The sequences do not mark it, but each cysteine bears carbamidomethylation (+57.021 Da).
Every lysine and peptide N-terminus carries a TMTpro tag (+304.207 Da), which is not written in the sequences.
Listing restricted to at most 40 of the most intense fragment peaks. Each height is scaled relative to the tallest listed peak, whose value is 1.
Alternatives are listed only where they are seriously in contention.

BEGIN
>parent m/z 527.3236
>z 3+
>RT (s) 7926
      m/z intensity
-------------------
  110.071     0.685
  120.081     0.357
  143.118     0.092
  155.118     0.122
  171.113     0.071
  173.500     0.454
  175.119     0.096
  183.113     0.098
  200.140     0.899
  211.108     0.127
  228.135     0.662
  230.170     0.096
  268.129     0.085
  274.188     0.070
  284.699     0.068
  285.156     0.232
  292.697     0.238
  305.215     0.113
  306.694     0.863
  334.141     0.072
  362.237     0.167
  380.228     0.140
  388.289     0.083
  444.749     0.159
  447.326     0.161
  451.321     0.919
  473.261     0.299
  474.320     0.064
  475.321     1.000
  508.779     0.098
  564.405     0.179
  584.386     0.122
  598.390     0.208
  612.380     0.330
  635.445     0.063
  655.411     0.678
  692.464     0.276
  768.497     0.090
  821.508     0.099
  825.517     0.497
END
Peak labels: {"y1 +K": 451.321, "y2 +L": 564.405, "y3 +A": 635.445, "y4 +G": 692.464, "y5 +E": 821.508, "b1 +G": 362.237, "b2 +L": 475.321, "b3 +H": 612.380, "b3++": 306.694, "b4++ +F": 380.228, "b5++ +E": 444.749, "b6++ +G": 473.261, "b7++ +A": 508.779, "a2": 447.326, "a3": 584.386, "FEG internal": 334.141, "immonium H": 110.071, "immonium F": 120.081, "whole tag": 305.215}
Best match: GLHFEGALK - 0.90
PTMs: only the fixed ones
Backbone bonds with an ion: 8 of 8
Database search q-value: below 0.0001
From protein: Dipeptidyl peptidase 9 (Dpp9, Q8BVG4)
Location: 685-693
Order taken from the database: none

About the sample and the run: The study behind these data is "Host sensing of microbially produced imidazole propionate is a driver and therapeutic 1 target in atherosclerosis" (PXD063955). Source species: Mus musculus. Protease used: trypsin. Instrument = Orbitrap Fusion; fragmentation = HCD.